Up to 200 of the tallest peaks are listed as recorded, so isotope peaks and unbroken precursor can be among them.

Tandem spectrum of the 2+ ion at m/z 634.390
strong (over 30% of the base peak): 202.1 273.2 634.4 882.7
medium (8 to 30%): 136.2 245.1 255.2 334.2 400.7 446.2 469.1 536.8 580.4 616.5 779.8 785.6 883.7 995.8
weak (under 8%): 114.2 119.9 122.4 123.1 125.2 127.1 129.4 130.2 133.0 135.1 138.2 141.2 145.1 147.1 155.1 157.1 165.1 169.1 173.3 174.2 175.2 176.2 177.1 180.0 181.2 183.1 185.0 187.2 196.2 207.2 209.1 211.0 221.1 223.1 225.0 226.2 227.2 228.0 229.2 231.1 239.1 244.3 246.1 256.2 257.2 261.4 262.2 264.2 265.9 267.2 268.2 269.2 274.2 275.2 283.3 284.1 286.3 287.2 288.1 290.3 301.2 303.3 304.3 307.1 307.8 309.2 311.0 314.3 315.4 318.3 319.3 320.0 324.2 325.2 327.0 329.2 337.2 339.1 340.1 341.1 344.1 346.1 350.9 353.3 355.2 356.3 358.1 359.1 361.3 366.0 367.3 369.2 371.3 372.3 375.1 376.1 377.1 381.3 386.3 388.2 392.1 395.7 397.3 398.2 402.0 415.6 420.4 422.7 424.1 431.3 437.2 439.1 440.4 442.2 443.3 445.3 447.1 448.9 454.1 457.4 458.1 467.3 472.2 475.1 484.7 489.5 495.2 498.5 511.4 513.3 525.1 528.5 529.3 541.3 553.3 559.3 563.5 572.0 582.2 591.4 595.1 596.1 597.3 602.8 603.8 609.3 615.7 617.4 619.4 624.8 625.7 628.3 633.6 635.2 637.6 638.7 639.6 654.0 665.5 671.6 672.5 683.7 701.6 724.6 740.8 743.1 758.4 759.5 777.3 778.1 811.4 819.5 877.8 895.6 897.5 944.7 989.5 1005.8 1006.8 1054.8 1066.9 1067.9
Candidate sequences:
1) NSALPIIVLTAR (prob. 0.98)
Monoisotopic mass: 1266.7660 Da | Explained intensity: 22% | Bonds covered: 5 of 11 | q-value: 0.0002 | Protein match: DNA-binding response regulator (DR_2418, Q9RRR8) | Protein positions: 72-83 | Order not fixed by the main ion series: N1-S2, I6-A11
Peak identities: 175.2 (y1), 202.1 (b2), 245.1 (a3), 255.2 (b3-18), 273.2 (b3), 386.3 (b4), 785.6 (y7), 882.7 (y8), 883.7 (y8 iso1), 995.8 (y9)

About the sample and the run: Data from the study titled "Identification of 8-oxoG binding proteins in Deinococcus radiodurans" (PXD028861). Sample: Deinococcus radiodurans R1 = ATCC 13939 = DSM 20539. Sample details: strain: R1 (ATCC 13939); material: whole-cell lysate; genotype: wild type; treatment: 8-oxoG-modified RNA bait; medium: TGY; time: harvested at OD600 0.8; extract: RNA affinity pull-down eluate. Proteolysis was carried out with trypsin. Fragmentation technique: HCD. Low-resolution MS/MS; allow 0.5 m/z on fragment masses.